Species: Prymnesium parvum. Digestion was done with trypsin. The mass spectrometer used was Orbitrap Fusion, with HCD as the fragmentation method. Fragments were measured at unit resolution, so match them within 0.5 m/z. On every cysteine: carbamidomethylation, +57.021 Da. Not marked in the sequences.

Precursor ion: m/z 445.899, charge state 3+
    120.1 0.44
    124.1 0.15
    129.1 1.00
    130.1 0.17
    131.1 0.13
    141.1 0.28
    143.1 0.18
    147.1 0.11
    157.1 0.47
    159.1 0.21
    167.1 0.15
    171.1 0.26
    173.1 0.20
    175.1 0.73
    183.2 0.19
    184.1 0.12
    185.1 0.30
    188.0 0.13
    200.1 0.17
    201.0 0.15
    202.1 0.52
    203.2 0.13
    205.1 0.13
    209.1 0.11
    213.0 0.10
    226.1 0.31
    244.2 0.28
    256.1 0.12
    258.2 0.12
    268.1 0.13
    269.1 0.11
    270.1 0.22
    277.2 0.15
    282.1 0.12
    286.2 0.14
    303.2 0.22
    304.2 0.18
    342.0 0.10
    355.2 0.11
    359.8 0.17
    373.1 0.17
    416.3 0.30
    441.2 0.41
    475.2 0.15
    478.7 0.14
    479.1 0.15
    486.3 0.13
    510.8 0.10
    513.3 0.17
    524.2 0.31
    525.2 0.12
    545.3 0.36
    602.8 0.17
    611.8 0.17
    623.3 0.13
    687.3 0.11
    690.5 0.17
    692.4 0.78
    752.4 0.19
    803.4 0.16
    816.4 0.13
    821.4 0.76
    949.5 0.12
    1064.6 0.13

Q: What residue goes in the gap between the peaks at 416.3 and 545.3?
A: Difference 129.0, in line with glutamate (E) (residue mass 129.0).

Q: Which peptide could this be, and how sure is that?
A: LGTDKEFEIQR (high, 99%)

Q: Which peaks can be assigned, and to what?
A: [(120.1, "imm. F"), (143.1, "a2"), (157.1, "y1-H2O"), (171.1, "b2"), (175.1, "y1"), (244.2, "a3"), (258.2, "b5++"), (286.2, "y2-NH3"), (303.2, "y2"), (416.3, "y3"), (475.2, "y7++"), (545.3, "y4"), (611.8, "y10++"), (692.4, "y5"), (821.4, "y6"), (949.5, "y7"), (1064.6, "y8")]

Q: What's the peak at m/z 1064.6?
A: The ion observed at m/z 1064.6 is y8. It represents the last 8 residues (DKEFEIQR), charge 1+.